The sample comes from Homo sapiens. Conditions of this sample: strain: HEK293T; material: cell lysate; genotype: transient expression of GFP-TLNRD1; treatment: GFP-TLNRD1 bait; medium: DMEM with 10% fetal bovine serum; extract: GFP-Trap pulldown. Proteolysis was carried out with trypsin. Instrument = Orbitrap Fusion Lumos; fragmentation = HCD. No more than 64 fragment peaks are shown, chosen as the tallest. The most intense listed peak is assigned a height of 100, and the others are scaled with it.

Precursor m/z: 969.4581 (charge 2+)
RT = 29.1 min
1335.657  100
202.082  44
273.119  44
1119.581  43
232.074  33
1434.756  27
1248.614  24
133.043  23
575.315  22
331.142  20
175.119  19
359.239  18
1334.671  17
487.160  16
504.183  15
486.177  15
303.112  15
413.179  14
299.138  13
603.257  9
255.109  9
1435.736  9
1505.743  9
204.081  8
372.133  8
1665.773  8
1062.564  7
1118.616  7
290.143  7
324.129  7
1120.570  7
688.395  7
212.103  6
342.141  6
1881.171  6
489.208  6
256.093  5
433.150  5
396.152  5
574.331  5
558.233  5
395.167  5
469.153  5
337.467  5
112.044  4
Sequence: NSAC[+57.0215]AVSEGC[+57.0215]TLLSQ[+0.9840]ALR
Match probability: 95%
Mods: carbamidomethylation on C4, carbamidomethylation on C10 and deamidation on Q15
Elemental formula: C77H132N24O30S2
Monoisotopic mass: 1936.8983 Da
Intensity explained: 75%
Bond coverage: 12 of 17
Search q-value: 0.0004
Protein: Talin rod domain-containing protein 1 (TLNRD1, Q9H1K6)
Protein positions: 328-345
Matched peaks: 1335.66 -> y12 | 202.08 -> b2 | 273.12 -> b3 | 1119.58 -> y10 | 232.07 -> int. AC[+57.0215] | 1248.61 -> y11 | 133.04 -> imm C(cam) | 575.32 -> y5 | 331.14 -> int. C[+57.0215]AV | 175.12 -> y1 | 359.24 -> y3 | 487.16 -> b5-17 | 504.18 -> b5 | 486.18 -> b5-18 | 303.11 -> int. AC[+57.0215]A | 603.26 -> b6 | 255.11 -> b3-18 | 1505.74 -> y14 | 204.08 -> int. AC[+57.0215]-28 | 1665.77 -> y15 | 1062.56 -> y9 | 688.40 -> y6 | 256.09 -> b3-17 | 433.15 -> b4